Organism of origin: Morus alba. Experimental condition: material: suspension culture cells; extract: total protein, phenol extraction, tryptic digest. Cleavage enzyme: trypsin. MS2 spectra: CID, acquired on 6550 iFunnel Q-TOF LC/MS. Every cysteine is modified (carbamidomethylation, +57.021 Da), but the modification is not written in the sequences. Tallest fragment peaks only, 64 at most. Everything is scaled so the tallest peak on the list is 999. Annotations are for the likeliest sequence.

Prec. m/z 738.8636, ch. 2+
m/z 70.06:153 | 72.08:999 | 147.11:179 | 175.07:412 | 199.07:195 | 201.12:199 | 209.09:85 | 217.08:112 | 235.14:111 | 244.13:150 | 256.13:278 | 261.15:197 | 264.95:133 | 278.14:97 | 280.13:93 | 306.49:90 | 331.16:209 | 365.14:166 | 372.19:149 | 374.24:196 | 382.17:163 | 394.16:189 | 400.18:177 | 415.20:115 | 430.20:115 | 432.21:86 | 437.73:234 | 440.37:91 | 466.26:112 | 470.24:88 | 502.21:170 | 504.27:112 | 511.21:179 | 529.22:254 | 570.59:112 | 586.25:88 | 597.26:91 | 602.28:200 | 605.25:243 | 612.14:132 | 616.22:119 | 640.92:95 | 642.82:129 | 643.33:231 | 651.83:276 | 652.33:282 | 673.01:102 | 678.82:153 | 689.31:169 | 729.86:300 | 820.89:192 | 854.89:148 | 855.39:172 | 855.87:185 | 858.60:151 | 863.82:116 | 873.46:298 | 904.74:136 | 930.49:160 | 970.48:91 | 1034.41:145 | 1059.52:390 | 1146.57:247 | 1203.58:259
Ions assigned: 70.06 imm(P), 72.08 imm(V), 147.11 y1, 175.07 b2, 256.13 b3-18, 261.15 y2, 331.16 b4, 374.24 y3, 400.18 b5-18, 529.22 b6-18, 586.25 b7-18, 602.28 y12(2+), 642.82 y13-18(2+), 643.33 y13-17(2+), 651.83 y13(2+), 729.86 precursor-18(2+), 873.46 y8, 930.49 y9, 1059.52 y10, 1146.57 y11, 1203.58 y12
Leading candidate: SSVGSEGPSLSDINK (secure)
Mods: none
Formula: C60H101N17O26
Mass error: +1.5 ppm
Share of listed intensity explained: 48%
Backbone bonds with an ion: 9 of 14
From protein: GBF-interacting protein 1 N-terminal domain-containing protein (L484_014864, W9S203)
Residues: 177-191